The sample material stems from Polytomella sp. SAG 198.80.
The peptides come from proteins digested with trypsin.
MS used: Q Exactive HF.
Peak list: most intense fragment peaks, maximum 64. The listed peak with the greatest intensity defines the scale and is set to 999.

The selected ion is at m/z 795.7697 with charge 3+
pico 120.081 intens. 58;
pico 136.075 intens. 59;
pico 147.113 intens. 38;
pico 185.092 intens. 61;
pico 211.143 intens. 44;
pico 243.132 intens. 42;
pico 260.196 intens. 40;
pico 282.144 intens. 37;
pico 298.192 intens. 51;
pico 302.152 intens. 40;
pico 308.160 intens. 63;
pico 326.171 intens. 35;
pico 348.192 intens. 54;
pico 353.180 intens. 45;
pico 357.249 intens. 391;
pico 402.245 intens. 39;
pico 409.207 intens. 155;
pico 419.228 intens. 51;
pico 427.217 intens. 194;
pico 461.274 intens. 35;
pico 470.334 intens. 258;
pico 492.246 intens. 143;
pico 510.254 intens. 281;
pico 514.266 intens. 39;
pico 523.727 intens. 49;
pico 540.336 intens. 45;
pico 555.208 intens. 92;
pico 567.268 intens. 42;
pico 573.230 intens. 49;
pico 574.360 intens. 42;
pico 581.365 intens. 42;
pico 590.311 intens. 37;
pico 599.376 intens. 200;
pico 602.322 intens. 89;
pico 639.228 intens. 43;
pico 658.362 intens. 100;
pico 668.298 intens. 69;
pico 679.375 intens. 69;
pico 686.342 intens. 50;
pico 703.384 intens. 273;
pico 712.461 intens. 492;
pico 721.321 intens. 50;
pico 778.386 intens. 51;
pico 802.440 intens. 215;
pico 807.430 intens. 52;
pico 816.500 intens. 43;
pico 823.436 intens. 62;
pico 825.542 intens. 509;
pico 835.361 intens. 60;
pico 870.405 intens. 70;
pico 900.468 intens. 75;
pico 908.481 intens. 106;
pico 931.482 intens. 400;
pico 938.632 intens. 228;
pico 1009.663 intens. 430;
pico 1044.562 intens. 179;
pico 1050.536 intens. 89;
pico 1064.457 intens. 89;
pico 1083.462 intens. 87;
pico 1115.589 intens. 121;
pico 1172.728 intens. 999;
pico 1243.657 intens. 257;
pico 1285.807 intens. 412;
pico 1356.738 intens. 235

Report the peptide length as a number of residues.
Length: 22 residues.

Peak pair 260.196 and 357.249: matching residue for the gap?
The difference is 97.053, which corresponds to proline (P), residue mass 97.053.

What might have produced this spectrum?
1. (pyro)-QTLTTGDGNQTIYALLLELPLK, 0.99

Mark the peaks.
[(136.075, "imm(Y)"), (147.113, "y1"), (185.092, "a2"), (211.143, "internal LP"), (243.132, "internal LE"), (260.196, "y2"), (308.160, "b3-H2O"), (326.171, "b3"), (348.192, "internal IYA"), (357.249, "y3"), (409.207, "b4-H2O"), (427.217, "b4"), (461.274, "internal IYAL"), (470.334, "y4"), (510.254, "b5-H2O"), (581.365, "y5-H2O"), (599.376, "y5"), (712.461, "y6"), (825.542, "y7"), (938.632, "y8"), (1009.663, "y9"), (1083.462, "b11-NH3"), (1172.728, "y10"), (1285.807, "y11")]

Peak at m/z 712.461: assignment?
The m/z 712.461 peak is y6, meaning the last 6 residues (LELPLK), charge 1+.